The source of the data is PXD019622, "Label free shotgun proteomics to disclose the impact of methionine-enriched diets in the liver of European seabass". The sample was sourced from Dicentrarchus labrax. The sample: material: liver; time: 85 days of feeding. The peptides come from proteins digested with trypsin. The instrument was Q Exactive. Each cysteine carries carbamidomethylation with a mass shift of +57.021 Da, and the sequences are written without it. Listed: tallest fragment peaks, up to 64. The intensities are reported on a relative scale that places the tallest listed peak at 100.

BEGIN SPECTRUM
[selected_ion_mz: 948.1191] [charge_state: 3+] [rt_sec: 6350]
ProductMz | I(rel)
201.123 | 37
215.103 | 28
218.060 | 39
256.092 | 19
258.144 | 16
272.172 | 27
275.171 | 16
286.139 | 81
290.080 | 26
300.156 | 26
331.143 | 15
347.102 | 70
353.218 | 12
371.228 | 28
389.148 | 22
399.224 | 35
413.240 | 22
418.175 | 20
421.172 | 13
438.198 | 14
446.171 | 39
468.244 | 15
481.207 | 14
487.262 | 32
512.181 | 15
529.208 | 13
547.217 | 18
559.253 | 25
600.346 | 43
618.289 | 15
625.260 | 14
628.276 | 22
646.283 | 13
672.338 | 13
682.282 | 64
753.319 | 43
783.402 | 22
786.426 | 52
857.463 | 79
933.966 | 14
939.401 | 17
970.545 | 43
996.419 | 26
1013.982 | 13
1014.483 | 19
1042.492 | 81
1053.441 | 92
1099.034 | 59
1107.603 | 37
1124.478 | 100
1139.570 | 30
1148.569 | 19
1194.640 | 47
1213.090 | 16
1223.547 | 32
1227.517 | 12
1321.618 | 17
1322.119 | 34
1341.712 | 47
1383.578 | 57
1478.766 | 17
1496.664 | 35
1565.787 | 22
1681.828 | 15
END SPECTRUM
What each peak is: y2 (272.172), y4 (487.262), y5 (600.346), y6 (786.426), y7 (857.463), y8 (970.545), y9 (1107.603), y10 (1194.640), y11 (1341.712), y12 (1478.766), y13 (1565.787), y13^2 (783.402), y16^2 (933.966), y17^2 (1013.982), y18^2 (1042.492), y19^2 (1099.034), y20^2 (1148.569), y21^2 (1213.090), y23^2 (1321.618), b2 (201.123), b3 (258.144), b4 (418.175), b5 (547.217), b6 (646.283), y20-H2O^2 (1139.570), b5-H2O (529.208), b6-H2O (628.276), a6 (618.289), int(VD) (215.103), int(GC) (218.060), int(CE) (290.080), int(IGC) (331.143), int(GCE) (347.102), int(CEV) (389.148), int(EVIG) (399.224), int(GCEV) (446.171), y17^2 M+1 (1014.483), y23^2 M+1 (1322.119)
Assignment: SIGCEVIGCSVDSHFSHLAWINTPR
Match confidence: 0.99
Mods: only the fixed ones
Monoisotopic mass: 2841.3327 Da
Error: +1.0 ppm
Cleavages seen: 19 of 24
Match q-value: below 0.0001
Taxon: Dicentrarchus labrax
Measured neutral mass: 2841.335 Da
Order not shown by the fragments: S1-I2, S10-D12, N22-T23, P24-R25